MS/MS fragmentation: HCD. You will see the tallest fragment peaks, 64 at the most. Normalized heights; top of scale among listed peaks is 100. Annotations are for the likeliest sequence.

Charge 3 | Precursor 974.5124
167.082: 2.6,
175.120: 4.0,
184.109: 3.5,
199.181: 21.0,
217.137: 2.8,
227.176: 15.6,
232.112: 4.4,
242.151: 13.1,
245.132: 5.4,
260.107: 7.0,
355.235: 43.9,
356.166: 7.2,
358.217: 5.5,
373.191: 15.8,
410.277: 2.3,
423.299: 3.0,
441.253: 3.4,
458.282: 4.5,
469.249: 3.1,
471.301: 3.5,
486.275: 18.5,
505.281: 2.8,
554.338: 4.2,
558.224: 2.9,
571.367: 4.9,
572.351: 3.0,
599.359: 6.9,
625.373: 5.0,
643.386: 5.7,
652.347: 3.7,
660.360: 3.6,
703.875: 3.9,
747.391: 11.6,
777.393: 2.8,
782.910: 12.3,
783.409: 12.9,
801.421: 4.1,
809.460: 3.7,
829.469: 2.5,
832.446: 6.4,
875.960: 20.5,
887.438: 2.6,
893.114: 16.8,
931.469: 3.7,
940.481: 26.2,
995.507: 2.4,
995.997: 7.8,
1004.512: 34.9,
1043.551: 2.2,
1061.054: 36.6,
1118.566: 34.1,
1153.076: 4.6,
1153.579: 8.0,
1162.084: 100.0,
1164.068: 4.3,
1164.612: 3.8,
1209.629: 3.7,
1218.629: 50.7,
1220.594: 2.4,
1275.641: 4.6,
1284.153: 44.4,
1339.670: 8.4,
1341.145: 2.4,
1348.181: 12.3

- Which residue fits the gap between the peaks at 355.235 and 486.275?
  Delta = 131.040; match: methionine (M) (residue mass 131.040).

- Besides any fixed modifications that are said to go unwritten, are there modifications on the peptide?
  None.

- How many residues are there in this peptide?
  26 residues.

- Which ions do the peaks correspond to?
  175.120 → y1
809.460 → y7
660.360 → y11++
703.875 → y12++
747.391 → y13++
782.910 → y14++
832.446 → y15++
875.960 → y16++
940.481 → y17++
1004.512 → y18++
1061.054 → y19++
1118.566 → y20++
1162.084 → y21++
1218.629 → y22++
1284.153 → y23++
1348.181 → y24++
227.176 → b2
355.235 → b3
486.275 → b4
599.359 → b5
801.421 → b7
931.469 → y17-H2O++
995.507 → y18-H2O++
995.997 → y18-NH3++
1153.076 → y21-H2O++
1209.629 → y22-H2O++
1275.641 → y23-NH3++
469.249 → b4-NH3
783.409 → b7-H2O
199.181 → a2
458.282 → a4
571.367 → a5
217.137 → int. ML-CO
232.112 → int. QM-CO
242.151 → int. LQ
245.132 → int. ML
260.107 → int. QM
373.191 → int. LQM
1153.579 → y21-H2O++ 13C

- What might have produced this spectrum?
  ILQMLSDLQESVASSRPQEVSAYLTR (confidence 0.99)

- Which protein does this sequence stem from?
  Armadillo repeat-containing protein 6 (ARMC6, Q6NXE6), residues 91 to 116.

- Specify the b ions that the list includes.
  b2, b3, b4, b5 and b7.

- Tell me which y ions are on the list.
  y1, y7, y11, y12, y13, y14, y15, y16, y17, y18, y19, y20, y21, y22, y23 and y24.